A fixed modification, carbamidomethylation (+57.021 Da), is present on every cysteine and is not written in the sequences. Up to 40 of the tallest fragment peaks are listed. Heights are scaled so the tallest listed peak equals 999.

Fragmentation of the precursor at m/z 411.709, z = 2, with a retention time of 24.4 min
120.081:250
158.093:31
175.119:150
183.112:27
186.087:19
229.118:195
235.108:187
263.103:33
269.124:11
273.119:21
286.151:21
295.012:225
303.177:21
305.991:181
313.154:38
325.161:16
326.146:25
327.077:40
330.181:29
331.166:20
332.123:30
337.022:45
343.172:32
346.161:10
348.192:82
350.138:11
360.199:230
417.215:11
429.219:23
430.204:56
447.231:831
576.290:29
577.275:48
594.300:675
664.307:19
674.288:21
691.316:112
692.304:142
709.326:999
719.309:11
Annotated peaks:
ion	m/z
Imm-F	120.081
y(1)-NH3	158.093
y(1)	175.119
int. GQ	186.087
b(2)	229.118
int. FS	235.108
int. N[+0.9840]F	263.103
int. SGQ	273.119
y(2)-NH3	286.151
y(2)	303.177
int. N[+0.9840]FS-H2O	332.123
y(3)-NH3	343.172
y(6)-H2O++	346.161
a(3)	348.192
int. N[+0.9840]FS	350.138
y(3)	360.199
y(4)-H2O	429.219
y(4)-NH3	430.204
y(4)	447.231
y(5)-H2O	576.290
y(5)-NH3	577.275
y(5)	594.300
y(6)-H2O	691.316
y(6)-NH3	692.304
y(6)	709.326
Peptide: LN[+0.9840]FSGQR (confidence 0.99)
PTMs: deamidation on N2 | Chemical formula: C35H55N11O12 | Monoisotopic mass: 821.4032 Da | Share of listed intensity explained: 86% | Cleavages seen: 6 of 6 | Protein match: WD repeat domain phosphoinositide-interacting protein 1 (WIPI1, Q5MNZ9) | Protein positions: 309-315 | Observed mass: 821.403 Da | Residues the ladder does not order: none

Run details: This one is from Homo sapiens. Peptides were generated by digestion with trypsin. Tandem mass spectra were obtained by HCD.